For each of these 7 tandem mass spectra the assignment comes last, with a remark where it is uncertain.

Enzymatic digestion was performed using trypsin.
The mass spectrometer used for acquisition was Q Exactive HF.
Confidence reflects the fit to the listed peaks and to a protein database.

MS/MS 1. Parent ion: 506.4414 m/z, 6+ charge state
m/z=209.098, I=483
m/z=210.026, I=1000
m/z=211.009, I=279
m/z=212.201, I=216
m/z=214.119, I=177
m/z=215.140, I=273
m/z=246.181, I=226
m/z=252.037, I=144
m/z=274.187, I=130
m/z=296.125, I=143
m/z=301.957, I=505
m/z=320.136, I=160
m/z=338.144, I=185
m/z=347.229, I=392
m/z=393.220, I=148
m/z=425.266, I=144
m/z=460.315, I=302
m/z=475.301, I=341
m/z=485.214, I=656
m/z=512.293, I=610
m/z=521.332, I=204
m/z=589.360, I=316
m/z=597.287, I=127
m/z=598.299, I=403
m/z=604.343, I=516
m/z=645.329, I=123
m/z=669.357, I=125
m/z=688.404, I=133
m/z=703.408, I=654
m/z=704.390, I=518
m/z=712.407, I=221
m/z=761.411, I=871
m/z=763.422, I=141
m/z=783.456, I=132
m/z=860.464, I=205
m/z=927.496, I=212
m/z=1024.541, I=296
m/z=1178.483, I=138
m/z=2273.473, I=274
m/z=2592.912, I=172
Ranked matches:
#1 HAEFLAQDDGVIHLLHVLPGSASLSLHR picked at isotope +1	0.90
Chemical formula: C136H214N40O39
Backbone bonds with an ion: 9 of 27
Annotated peaks: b3-H2O = 320.14, b3 = 338.14, y3 = 425.27, b4 = 485.21, y4 = 512.29, b5 = 598.30, y6 = 712.41, y7 = 783.46, y9 = 927.50, y10 = 1024.54

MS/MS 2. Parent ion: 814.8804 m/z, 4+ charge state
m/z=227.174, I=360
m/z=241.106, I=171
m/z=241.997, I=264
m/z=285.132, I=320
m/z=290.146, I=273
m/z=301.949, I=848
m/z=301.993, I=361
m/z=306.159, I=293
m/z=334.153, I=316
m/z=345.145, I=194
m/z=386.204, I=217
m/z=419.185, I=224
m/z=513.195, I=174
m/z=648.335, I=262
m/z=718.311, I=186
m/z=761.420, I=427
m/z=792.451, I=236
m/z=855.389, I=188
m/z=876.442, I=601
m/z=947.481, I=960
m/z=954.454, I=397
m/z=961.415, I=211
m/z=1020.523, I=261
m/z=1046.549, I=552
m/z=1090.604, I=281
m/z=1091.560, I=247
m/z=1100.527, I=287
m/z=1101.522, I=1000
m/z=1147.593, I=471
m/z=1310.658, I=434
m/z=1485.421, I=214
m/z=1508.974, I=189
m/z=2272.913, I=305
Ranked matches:
#1 AAGEKPEN(+0.98)GVFWESAGEGEYTVADITKEDR	0.80
Annotated peaks: y2 = 290.15, int FW-CO = 306.16, int FW = 334.15, int AGEK = 386.20, y3 = 419.19, y5 = 648.34, y6 = 761.42, b9 = 855.39, y7 = 876.44, y8 = 947.48, b10 = 954.45, y9 = 1046.55, b11 = 1101.52, y10 = 1147.59, y11 = 1310.66

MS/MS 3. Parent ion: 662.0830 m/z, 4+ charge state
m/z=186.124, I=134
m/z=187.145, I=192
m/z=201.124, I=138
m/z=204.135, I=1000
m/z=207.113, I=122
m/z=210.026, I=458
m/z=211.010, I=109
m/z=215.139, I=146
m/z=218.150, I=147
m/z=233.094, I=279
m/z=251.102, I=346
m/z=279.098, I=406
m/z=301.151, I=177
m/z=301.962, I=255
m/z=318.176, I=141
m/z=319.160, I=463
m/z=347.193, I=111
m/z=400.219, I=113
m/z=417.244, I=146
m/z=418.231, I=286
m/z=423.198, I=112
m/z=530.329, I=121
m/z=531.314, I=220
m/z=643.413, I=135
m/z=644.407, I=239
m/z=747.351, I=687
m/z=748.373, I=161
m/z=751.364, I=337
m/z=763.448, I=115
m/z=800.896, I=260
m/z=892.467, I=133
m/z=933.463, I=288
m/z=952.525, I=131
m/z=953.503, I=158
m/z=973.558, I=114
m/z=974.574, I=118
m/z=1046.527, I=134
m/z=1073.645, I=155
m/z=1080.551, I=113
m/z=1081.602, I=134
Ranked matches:
#1 YDSTHGRFDGTVEVKDGHLIVN(+0.98)GK	0.80
Annotated peaks: y2-H2O = 186.12, y2 = 204.14, a2 = 251.10, b2 = 279.10, y3-H2O = 301.15, y3 = 319.16, y4-H2O = 400.22, y4 = 418.23, int DGHL = 423.20, y5 = 531.31, y9 = 953.50, y10 = 1081.60

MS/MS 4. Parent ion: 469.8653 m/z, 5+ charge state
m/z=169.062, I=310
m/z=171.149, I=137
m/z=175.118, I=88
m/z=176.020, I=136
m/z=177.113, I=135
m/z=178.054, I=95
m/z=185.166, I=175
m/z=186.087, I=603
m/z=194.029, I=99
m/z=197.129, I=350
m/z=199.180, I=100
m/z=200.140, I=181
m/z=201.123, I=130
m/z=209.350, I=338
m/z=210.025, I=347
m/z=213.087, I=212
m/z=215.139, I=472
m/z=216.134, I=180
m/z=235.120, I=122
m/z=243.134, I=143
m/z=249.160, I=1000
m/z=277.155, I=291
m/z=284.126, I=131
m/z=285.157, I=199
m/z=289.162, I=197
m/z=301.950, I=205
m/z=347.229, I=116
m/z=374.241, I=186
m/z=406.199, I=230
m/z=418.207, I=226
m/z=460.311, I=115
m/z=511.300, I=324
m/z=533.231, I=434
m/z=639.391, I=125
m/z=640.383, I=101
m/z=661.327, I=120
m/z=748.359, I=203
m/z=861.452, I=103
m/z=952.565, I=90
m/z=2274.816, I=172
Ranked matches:
#1 YIELPDAYKSVIEALKHGGLK picked at isotope +1	0.90
Chemical formula: C109H174N26O31
Backbone bonds with an ion: 6 of 20
Annotated peaks: a2 = 249.16, b2 = 277.16, int PDA = 284.13, y4 = 374.24, b3 = 406.20, y5 = 511.30, y6 = 639.39, y9 = 952.57

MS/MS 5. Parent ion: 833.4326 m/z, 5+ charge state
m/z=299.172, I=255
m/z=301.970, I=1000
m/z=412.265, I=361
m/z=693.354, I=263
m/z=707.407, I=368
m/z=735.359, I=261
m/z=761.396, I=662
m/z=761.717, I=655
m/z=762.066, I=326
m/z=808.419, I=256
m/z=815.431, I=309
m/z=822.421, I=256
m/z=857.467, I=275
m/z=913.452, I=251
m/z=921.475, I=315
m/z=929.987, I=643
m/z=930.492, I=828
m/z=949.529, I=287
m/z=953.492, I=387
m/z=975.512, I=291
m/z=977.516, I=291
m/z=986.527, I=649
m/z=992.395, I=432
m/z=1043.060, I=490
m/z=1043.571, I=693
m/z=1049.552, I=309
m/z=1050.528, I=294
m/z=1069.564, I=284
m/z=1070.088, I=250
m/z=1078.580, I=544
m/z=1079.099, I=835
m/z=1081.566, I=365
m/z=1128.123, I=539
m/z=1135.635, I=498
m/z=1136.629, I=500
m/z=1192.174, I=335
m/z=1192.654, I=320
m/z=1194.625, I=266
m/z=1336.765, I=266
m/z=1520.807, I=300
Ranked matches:
#1 IVSEFGRDANDTGSTEVQVALLTAQINHLQGHFAEHKK picked at isotope +2	0.85
Chemical formula: C181H286N54O59
Backbone bonds with an ion: 10 of 37
Annotated peaks: int QVA = 299.17, y3 = 412.27, y16-NH3^2 = 921.48, y16^2 = 929.99, y16^2 isotope = 930.49, y8 = 953.49, y17-H2O^2 = 977.52, y17^2 = 986.53, y18^2 = 1043.06, y19-H2O^2 = 1069.56, y19-NH3^2 = 1070.09, y19^2 = 1078.58, y9 = 1081.57, y20^2 = 1128.12, y21^2 = 1192.17, y10 = 1194.63

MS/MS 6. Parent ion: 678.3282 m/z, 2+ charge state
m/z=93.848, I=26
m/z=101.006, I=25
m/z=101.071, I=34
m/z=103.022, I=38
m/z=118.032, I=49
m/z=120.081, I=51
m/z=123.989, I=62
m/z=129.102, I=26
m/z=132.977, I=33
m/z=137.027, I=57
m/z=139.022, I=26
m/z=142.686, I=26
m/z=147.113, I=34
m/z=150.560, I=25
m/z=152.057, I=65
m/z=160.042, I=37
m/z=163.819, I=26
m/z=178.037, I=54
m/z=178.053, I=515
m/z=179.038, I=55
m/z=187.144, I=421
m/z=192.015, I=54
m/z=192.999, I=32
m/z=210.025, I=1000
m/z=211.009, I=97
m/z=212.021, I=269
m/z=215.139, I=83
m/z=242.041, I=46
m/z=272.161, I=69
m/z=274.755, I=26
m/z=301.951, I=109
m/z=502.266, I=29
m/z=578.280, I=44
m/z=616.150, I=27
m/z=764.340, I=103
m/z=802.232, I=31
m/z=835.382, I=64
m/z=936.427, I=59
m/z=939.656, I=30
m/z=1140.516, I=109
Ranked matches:
#1 TIGFTAGESSDAAK picked at isotope +1	0.99
Chemical formula: C57H91N15O23
Backbone bonds with an ion: 7 of 13
Annotated peaks: Imm-F = 120.08, y1-H2O = 129.10, y1 = 147.11, a2 = 187.14, b2 = 215.14, b3 = 272.16, b5-H2O = 502.27, y6 = 578.28, y8 = 764.34, y9 = 835.38, y10 = 936.43, y12 = 1140.52

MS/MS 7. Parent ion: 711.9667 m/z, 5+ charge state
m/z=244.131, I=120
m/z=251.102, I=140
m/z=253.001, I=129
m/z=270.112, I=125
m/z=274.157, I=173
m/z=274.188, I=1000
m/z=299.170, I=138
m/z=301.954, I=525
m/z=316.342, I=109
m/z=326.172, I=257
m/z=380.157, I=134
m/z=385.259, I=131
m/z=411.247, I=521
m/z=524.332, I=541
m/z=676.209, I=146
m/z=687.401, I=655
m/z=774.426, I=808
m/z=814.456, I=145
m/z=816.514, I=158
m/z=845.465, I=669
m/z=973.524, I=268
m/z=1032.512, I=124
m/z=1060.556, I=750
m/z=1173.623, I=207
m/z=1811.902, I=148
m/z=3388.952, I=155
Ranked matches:
#1 GEPGDHNGPTVFATHSTHKLLNALSQASYIHVR picked at isotope +1	0.80
#2 GEPGDHN(+0.98)GPTVFATHSTHKLLNALSQASYIHVR	0.10
Annotated peaks, taking the likeliest candidate: int SY = 251.10, y2 = 274.19, int LNA = 299.17, y3 = 411.25, y4 = 524.33, y5 = 687.40, y6 = 774.43, y7 = 845.47, y8 = 973.52, y9 = 1060.56